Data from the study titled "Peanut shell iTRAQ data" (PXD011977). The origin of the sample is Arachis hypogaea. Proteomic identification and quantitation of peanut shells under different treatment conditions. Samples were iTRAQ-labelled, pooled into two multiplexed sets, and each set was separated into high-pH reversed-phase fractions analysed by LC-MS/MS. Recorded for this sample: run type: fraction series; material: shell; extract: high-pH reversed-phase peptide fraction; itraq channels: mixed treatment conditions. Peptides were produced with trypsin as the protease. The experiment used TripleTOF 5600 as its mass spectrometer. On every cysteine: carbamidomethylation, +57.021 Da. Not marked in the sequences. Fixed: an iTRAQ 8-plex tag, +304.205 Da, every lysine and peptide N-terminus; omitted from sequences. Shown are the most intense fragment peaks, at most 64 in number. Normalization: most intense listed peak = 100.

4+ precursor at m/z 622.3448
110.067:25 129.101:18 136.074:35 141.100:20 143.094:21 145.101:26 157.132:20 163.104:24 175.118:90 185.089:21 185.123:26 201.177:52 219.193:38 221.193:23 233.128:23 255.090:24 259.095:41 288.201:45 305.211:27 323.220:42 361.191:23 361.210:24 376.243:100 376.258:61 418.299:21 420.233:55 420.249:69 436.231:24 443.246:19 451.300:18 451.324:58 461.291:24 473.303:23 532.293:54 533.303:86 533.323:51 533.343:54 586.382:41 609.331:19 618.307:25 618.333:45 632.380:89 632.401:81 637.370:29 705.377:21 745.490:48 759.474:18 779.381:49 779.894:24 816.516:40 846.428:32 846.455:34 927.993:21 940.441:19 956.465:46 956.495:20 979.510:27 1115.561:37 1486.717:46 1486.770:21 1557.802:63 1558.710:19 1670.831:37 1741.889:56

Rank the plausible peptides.
DIVLALATNRPGDLDSAVADR 0.99

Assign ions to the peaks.
y1+ = 175.118 | y6+ = 618.333 | y8+ = 846.428 | y14+ = 1486.717 | y15++ = 779.381 | y16+ = 1670.831 | y17+ = 1741.889 | y18++ = 927.993 | b1+ = 420.233 | b2+ = 533.323 | b3+ = 632.401 | b4+ = 745.490 | b5+ = 816.516 | tag ion = 305.211

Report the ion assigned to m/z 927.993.
m/z: 927.993 | Ion: y18++ | Description: the last 18 residues (LALATNRPGDLDSAVADR), charge 2+

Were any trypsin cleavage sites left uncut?
None.

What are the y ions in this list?
y1, y6, y8, y14, y15, y16, y17 and y18.

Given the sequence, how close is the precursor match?
The theoretical value, m/z 622.3434, yields a relative error of +2.3 ppm.